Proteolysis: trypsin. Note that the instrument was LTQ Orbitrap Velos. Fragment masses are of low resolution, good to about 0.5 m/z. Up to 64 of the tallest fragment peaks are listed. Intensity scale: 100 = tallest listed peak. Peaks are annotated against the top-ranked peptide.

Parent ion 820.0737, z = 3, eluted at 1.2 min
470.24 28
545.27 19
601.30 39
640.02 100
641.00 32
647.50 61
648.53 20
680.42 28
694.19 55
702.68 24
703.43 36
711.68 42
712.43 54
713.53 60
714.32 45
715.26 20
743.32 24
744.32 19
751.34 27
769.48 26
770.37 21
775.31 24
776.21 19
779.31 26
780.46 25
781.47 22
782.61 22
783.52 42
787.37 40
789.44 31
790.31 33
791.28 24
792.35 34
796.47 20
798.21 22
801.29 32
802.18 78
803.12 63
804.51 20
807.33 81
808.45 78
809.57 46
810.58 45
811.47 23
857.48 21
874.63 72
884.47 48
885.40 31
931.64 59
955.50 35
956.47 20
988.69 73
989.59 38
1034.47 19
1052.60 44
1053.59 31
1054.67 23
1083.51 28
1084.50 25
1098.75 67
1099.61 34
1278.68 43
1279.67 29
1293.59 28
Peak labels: 470.24 -> y4, 601.30 -> y5, 884.47 -> y8, 955.50 -> y9, 1083.51 -> y10, 1293.59 -> y12, 647.50 -> y12++, 769.48 -> y14++, 874.63 -> y16++, 931.64 -> y17++, 988.69 -> y18++, 1098.75 -> y20++, 743.32 -> b13-H2O++, 796.47 -> a7, 885.40 -> y8 iso1, 956.47 -> y9 iso1
Ranking:
1) VYGYNNIPDEPIQAGLIMGTHR (firm)
Modified residues: none | Error: -4.8 ppm | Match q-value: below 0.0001 | Observed mass: 2457.199 Da | Residues the ladder does not order: V1-Y2, G3-Y4, I7-P8, D9-E10, P11-I12, G15-I17, G19-R22